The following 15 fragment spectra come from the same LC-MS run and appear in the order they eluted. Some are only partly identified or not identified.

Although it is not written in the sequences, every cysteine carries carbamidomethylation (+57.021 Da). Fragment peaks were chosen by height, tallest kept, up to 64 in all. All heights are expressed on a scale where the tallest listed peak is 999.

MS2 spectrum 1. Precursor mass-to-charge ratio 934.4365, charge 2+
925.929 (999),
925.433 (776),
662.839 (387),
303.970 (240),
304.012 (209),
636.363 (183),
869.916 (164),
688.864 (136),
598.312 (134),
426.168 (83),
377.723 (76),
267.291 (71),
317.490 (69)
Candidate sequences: no reliable match

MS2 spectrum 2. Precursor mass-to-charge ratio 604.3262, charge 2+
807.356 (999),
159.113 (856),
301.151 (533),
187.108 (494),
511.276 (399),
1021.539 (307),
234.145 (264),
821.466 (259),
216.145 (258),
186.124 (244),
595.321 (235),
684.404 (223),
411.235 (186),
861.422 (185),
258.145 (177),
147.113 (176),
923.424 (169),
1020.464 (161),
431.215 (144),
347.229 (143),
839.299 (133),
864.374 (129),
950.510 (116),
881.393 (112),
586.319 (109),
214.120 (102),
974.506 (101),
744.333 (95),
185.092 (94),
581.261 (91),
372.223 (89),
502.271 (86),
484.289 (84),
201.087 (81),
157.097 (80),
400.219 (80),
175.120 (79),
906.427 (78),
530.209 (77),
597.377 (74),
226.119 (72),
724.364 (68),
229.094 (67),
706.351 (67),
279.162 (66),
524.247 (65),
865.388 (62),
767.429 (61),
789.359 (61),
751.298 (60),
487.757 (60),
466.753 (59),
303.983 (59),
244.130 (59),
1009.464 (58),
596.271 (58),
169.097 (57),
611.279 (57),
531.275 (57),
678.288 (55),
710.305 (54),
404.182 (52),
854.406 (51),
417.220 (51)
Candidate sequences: not identified

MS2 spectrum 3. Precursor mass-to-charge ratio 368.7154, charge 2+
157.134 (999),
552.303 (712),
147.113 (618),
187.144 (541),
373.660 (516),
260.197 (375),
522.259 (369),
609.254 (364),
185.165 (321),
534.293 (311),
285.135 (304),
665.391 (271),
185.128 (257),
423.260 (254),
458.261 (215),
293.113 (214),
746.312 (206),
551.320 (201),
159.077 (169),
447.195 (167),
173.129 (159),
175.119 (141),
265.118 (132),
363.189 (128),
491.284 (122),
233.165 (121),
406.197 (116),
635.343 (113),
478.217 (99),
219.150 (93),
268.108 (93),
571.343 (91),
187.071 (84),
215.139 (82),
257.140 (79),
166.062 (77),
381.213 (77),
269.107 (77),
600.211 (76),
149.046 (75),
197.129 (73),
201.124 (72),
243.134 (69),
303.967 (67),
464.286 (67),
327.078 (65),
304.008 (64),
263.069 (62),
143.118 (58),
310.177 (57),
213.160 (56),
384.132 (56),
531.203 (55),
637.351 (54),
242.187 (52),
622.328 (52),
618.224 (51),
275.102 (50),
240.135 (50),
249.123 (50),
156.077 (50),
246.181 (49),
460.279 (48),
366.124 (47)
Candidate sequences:
- AITTAFL [very weak]
Interpreted peaks:
157.134 (999) [a2+],
552.303 (712) [y5+],
147.113 (618) [?],
187.144 (541) [?],
373.660 (516) [?],
260.197 (375) [?],
522.259 (369) [?],
609.254 (364) [?],
185.165 (321) [?],
534.293 (311) [y5-H2O+],
285.135 (304) [?],
665.391 (271) [y6+],
185.128 (257) [b2+],
423.260 (254) [?],
458.261 (215) [b5+],
293.113 (214) [?],
746.312 (206) [?],
551.320 (201) [?],
159.077 (169) [?],
447.195 (167) [?],
173.129 (159) [?],
175.119 (141) [?],
265.118 (132) [?],
363.189 (128) [?],
491.284 (122) [?],
233.165 (121) [?],
406.197 (116) [?],
635.343 (113) [?],
478.217 (99) [?],
219.150 (93) [?],
268.108 (93) [?],
571.343 (91) [?],
187.071 (84) [?],
215.139 (82) [?],
257.140 (79) [?],
166.062 (77) [?],
381.213 (77) [?],
269.107 (77) [?],
600.211 (76) [?],
149.046 (75) [?],
197.129 (73) [?],
201.124 (72) [?],
243.134 (69) [?],
303.967 (67) [?],
464.286 (67) [?],
327.078 (65) [?],
304.008 (64) [?],
263.069 (62) [?],
143.118 (58) [?],
310.177 (57) [?],
213.160 (56) [?],
384.132 (56) [?],
531.203 (55) [?],
637.351 (54) [?],
242.187 (52) [?],
622.328 (52) [?],
618.224 (51) [?],
275.102 (50) [?],
240.135 (50) [?],
249.123 (50) [?],
156.077 (50) [?],
246.181 (49) [?],
460.279 (48) [?],
366.124 (47) [?]
Likely co-fragmented peptide: VIFHMDSEK (3+, m/z 369.18): y1+ = 147.113, b2+ = 213.160, y3+ = 363.189, y4+ = 478.217, y5+ = 609.254, y6+ = 746.312

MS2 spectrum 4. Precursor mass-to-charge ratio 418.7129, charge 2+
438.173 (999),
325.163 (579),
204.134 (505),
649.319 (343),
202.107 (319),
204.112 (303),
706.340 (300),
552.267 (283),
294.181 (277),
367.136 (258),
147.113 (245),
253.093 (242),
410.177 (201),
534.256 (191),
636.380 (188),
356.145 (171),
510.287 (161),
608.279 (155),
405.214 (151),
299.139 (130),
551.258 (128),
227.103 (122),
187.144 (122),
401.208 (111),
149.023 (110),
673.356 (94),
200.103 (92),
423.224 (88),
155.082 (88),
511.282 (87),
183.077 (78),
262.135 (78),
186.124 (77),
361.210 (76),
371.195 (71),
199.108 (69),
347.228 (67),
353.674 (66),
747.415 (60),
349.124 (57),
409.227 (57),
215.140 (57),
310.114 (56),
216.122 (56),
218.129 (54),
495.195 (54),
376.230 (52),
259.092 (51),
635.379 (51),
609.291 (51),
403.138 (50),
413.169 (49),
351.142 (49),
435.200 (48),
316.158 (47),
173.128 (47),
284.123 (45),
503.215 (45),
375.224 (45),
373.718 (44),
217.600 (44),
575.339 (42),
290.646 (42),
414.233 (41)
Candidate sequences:
- TCSLLDK [moderate]
Interpreted peaks:
438.173 (999) [?],
325.163 (579) [?],
204.134 (505) [?],
649.319 (343) [?],
202.107 (319) [?],
204.112 (303) [?],
706.340 (300) [?],
552.267 (283) [?],
294.181 (277) [?],
367.136 (258) [?],
147.113 (245) [y1+],
253.093 (242) [?],
410.177 (201) [?],
534.256 (191) [?],
636.380 (188) [?],
356.145 (171) [?],
510.287 (161) [?],
608.279 (155) [?],
405.214 (151) [?],
299.139 (130) [?],
551.258 (128) [?],
227.103 (122) [?],
187.144 (122) [?],
401.208 (111) [?],
149.023 (110) [?],
673.356 (94) [?],
200.103 (92) [?],
423.224 (88) [?],
155.082 (88) [?],
511.282 (87) [?],
183.077 (78) [?],
262.135 (78) [?],
186.124 (77) [?],
361.210 (76) [?],
371.195 (71) [?],
199.108 (69) [?],
347.228 (67) [?],
353.674 (66) [?],
747.415 (60) [?],
349.124 (57) [?],
409.227 (57) [?],
215.140 (57) [?],
310.114 (56) [?],
216.122 (56) [?],
218.129 (54) [?],
495.195 (54) [?],
376.230 (52) [?],
259.092 (51) [?],
635.379 (51) [?],
609.291 (51) [?],
403.138 (50) [?],
413.169 (49) [?],
351.142 (49) [?],
435.200 (48) [?],
316.158 (47) [?],
173.128 (47) [?],
284.123 (45) [?],
503.215 (45) [?],
375.224 (45) [y3+],
373.718 (44) [?],
217.600 (44) [?],
575.339 (42) [y5+],
290.646 (42) [?],
414.233 (41) [?]
Likely co-fragmented peptide: DHGGALGPEEFK (3+, m/z 419.53): b2+ = 253.093, y2+ = 294.181, b3+ = 310.114, b4+ = 367.136, y3+ = 423.224, b5+ = 438.173, b6+ = 551.258, y4+ = 552.267, b7+ = 608.279, y5+ = 649.319, y6+ = 706.340

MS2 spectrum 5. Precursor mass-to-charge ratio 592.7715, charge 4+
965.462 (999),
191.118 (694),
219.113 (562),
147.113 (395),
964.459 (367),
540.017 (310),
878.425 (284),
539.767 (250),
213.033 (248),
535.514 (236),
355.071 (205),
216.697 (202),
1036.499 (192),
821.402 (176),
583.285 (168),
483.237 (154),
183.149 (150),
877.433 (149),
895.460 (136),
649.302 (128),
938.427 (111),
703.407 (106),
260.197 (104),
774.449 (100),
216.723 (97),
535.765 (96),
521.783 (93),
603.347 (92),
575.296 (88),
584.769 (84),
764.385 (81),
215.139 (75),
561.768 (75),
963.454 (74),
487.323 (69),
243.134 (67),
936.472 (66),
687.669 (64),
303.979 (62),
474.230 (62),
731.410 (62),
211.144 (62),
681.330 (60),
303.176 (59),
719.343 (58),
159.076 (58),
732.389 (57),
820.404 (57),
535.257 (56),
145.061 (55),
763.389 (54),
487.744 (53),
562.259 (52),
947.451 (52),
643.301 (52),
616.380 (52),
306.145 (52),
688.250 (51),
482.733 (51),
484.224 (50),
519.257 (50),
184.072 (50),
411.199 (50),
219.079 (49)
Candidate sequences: no confident match

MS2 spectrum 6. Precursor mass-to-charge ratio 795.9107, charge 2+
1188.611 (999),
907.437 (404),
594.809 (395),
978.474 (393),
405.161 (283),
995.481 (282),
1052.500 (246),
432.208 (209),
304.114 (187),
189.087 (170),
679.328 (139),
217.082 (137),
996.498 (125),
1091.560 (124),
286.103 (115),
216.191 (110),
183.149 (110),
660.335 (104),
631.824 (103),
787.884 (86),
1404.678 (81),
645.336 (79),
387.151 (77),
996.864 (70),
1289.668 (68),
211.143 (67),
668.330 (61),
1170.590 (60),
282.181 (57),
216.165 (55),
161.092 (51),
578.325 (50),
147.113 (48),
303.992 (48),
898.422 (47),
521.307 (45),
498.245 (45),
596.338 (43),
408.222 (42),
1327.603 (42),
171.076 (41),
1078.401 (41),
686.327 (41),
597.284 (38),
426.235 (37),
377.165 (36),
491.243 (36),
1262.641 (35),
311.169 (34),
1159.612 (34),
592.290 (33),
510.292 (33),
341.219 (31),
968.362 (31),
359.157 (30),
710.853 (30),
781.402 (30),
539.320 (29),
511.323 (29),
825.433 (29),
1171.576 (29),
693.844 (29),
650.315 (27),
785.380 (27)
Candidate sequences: unidentified

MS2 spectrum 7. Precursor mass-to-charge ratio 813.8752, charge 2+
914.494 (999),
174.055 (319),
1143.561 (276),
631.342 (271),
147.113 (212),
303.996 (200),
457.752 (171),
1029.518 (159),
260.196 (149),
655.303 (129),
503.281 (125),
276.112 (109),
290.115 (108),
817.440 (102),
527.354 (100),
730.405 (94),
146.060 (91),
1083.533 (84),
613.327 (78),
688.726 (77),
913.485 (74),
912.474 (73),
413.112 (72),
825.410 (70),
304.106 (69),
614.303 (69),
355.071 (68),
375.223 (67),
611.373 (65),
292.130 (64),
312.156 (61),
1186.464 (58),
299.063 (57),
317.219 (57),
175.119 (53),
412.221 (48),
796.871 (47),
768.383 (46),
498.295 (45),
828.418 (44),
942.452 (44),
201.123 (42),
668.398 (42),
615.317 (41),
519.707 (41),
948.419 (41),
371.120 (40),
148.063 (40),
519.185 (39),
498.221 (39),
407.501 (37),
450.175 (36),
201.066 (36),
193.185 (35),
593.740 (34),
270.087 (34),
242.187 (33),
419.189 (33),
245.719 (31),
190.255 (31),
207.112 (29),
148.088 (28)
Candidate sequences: unknown

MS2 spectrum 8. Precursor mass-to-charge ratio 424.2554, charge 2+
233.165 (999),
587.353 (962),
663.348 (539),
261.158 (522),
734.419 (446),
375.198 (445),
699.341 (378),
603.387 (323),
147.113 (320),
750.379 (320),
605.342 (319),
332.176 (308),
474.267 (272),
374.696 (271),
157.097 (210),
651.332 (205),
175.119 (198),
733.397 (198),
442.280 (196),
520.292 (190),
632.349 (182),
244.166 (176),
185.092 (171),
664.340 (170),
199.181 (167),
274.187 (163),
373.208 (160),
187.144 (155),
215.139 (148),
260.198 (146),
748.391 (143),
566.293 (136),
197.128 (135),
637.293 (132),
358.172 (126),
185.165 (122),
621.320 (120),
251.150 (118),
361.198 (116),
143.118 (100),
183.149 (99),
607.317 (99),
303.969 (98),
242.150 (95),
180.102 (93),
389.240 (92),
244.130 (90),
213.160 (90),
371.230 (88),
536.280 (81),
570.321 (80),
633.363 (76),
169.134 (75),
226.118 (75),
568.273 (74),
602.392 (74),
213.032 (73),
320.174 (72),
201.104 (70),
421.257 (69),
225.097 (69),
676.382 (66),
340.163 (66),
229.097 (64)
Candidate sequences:
- LFLVNNK [strong]
Interpreted peaks:
233.165 (999) [a2+],
587.353 (962) [b5+],
663.348 (539) [?],
261.158 (522) [b2+],
734.419 (446) [y6+],
375.198 (445) [y3+],
699.341 (378) [?],
603.387 (323) [?],
147.113 (320) [y1+],
750.379 (320) [?],
605.342 (319) [?],
332.176 (308) [?],
474.267 (272) [y4+],
374.696 (271) [?],
157.097 (210) [?],
651.332 (205) [?],
175.119 (198) [?],
733.397 (198) [?],
442.280 (196) [?],
520.292 (190) [?],
632.349 (182) [?],
244.166 (176) [?],
185.092 (171) [?],
664.340 (170) [?],
199.181 (167) [?],
274.187 (163) [?],
373.208 (160) [?],
187.144 (155) [?],
215.139 (148) [?],
260.198 (146) [?],
748.391 (143) [?],
566.293 (136) [?],
197.128 (135) [?],
637.293 (132) [?],
358.172 (126) [y3-NH3+],
185.165 (122) [?],
621.320 (120) [?],
251.150 (118) [?],
361.198 (116) [?],
143.118 (100) [?],
183.149 (99) [?],
607.317 (99) [?],
303.969 (98) [?],
242.150 (95) [?],
180.102 (93) [?],
389.240 (92) [?],
244.130 (90) [y2-NH3+],
213.160 (90) [?],
371.230 (88) [?],
536.280 (81) [?],
570.321 (80) [?],
633.363 (76) [?],
169.134 (75) [?],
226.118 (75) [?],
568.273 (74) [?],
602.392 (74) [?],
213.032 (73) [?],
320.174 (72) [?],
201.104 (70) [?],
421.257 (69) [?],
225.097 (69) [?],
676.382 (66) [?],
340.163 (66) [?],
229.097 (64) [?]

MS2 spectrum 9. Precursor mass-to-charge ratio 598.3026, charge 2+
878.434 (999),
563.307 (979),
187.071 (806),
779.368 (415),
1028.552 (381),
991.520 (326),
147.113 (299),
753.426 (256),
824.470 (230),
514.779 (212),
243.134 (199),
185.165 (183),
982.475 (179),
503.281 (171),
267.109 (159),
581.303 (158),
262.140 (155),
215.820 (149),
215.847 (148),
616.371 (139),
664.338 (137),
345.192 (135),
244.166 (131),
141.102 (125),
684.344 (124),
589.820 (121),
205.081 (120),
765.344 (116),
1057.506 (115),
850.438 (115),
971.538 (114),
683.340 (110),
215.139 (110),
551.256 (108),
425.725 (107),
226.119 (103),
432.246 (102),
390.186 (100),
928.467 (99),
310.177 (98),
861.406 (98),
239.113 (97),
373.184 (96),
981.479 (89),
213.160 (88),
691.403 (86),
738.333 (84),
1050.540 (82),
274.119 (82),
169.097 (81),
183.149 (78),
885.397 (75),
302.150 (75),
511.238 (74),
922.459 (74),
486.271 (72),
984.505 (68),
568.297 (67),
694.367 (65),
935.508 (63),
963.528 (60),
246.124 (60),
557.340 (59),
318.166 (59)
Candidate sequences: unknown

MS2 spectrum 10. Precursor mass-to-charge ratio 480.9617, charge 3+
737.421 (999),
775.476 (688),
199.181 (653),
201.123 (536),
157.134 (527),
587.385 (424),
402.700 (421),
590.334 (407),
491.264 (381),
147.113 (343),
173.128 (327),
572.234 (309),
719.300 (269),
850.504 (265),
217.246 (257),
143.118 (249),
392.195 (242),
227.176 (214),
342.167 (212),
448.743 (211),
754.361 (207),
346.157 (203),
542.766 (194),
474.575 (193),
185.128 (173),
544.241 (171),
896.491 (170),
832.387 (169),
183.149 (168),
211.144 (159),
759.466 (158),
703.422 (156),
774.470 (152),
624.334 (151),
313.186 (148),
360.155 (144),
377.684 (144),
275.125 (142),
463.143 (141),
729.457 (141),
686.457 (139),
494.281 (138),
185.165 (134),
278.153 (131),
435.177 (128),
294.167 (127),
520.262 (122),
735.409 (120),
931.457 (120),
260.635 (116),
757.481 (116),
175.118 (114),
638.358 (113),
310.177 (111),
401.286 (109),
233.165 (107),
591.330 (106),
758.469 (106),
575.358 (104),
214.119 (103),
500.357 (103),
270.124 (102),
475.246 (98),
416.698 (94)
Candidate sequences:
- GLGVHHSGILPILK [very weak]
Interpreted peaks:
737.421 (999) [?],
775.476 (688) [?],
199.181 (653) [?],
201.123 (536) [?],
157.134 (527) [?],
587.385 (424) [?],
402.700 (421) [?],
590.334 (407) [?],
491.264 (381) [?],
147.113 (343) [y1+],
173.128 (327) [?],
572.234 (309) [?],
719.300 (269) [?],
850.504 (265) [?],
217.246 (257) [?],
143.118 (249) [a2+],
392.195 (242) [?],
227.176 (214) [?],
342.167 (212) [?],
448.743 (211) [?],
754.361 (207) [?],
346.157 (203) [?],
542.766 (194) [?],
474.575 (193) [?],
185.128 (173) [?],
544.241 (171) [?],
896.491 (170) [?],
832.387 (169) [?],
183.149 (168) [?],
211.144 (159) [?],
759.466 (158) [?],
703.422 (156) [?],
774.470 (152) [?],
624.334 (151) [?],
313.186 (148) [?],
360.155 (144) [?],
377.684 (144) [?],
275.125 (142) [?],
463.143 (141) [?],
729.457 (141) [?],
686.457 (139) [?],
494.281 (138) [?],
185.165 (134) [?],
278.153 (131) [?],
435.177 (128) [?],
294.167 (127) [?],
520.262 (122) [?],
735.409 (120) [?],
931.457 (120) [?],
260.635 (116) [?],
757.481 (116) [?],
175.118 (114) [?],
638.358 (113) [?],
310.177 (111) [?],
401.286 (109) [?],
233.165 (107) [?],
591.330 (106) [?],
758.469 (106) [?],
575.358 (104) [?],
214.119 (103) [?],
500.357 (103) [?],
270.124 (102) [?],
475.246 (98) [?],
416.698 (94) [?]
Likely co-fragmented peptide: RHPEYAVSVLLR (3+, m/z 480.61): y1+ = 175.118, b2+ = 294.167, y3+ = 401.286, y4+ = 500.357, b4+ = 520.262, y5+ = 587.385, y6+ = 686.457, b6+ = 754.361

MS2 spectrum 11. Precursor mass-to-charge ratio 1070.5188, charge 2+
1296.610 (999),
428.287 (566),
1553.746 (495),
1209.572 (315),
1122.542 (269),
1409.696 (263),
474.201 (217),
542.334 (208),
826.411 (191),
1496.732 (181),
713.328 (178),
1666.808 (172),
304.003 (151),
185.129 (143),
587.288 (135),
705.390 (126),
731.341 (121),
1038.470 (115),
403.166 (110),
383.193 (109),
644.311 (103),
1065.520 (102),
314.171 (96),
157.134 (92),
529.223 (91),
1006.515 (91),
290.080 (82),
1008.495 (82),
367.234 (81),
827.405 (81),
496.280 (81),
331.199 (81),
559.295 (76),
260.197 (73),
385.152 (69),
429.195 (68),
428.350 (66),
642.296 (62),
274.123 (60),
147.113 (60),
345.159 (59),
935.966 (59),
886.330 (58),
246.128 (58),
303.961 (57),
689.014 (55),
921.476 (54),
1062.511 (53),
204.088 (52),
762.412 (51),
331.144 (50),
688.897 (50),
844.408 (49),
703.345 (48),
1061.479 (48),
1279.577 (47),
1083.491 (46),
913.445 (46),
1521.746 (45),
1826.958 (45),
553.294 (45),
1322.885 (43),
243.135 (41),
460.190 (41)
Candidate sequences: unknown

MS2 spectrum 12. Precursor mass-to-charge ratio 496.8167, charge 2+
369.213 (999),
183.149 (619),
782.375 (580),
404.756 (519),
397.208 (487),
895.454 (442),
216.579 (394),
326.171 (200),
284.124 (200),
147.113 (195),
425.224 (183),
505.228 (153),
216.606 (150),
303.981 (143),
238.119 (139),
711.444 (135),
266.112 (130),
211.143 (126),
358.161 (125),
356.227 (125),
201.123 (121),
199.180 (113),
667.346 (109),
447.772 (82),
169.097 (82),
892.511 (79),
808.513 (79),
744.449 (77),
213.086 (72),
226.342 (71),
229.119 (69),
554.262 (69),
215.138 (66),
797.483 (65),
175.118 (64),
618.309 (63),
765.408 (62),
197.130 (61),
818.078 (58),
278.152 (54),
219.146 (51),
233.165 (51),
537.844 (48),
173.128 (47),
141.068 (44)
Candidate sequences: no reliable match

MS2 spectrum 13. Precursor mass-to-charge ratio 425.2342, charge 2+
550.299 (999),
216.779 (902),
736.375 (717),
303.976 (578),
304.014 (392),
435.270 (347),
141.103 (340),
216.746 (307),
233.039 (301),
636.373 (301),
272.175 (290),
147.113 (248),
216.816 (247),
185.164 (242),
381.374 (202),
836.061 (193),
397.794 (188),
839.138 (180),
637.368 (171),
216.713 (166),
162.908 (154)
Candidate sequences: not identified

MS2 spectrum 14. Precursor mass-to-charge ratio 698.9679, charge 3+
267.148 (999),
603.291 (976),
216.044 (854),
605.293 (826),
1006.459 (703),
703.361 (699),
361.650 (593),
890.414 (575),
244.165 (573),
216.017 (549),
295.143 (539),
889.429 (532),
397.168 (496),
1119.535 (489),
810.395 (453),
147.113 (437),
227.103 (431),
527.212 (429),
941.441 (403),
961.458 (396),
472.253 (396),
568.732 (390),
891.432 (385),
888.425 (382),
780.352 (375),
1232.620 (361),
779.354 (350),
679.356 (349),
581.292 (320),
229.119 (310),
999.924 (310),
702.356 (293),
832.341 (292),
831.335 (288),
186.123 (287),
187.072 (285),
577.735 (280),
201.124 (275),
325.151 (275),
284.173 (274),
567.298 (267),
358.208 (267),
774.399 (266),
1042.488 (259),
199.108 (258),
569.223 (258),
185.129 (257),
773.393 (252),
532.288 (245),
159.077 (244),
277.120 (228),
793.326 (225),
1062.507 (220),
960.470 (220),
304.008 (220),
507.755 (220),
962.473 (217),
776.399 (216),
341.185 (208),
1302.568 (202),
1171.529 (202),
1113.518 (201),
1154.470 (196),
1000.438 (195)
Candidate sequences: no peptide assigned

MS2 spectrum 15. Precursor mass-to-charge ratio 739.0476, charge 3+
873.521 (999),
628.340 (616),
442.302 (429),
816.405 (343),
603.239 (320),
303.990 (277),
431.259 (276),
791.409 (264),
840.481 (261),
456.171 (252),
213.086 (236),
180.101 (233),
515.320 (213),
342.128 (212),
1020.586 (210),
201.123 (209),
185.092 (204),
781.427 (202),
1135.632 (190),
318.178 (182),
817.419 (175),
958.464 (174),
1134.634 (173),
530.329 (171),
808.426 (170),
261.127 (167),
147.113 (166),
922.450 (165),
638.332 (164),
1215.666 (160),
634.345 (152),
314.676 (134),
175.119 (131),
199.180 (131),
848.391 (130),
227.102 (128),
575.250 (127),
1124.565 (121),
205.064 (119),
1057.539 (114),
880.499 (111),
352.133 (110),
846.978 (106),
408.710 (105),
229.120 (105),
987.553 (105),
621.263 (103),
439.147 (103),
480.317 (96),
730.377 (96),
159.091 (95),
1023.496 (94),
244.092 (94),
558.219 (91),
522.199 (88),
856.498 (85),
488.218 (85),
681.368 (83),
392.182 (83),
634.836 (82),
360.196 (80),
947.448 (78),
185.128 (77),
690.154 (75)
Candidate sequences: no confident match

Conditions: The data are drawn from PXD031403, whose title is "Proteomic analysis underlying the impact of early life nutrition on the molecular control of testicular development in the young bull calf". Species sampled: Bos taurus. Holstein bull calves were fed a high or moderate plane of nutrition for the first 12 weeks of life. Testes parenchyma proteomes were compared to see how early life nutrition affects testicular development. Experimental condition: material: testes parenchyma. Enzyme: trypsin. Fragmentation by HCD; spectra measured on Q Exactive.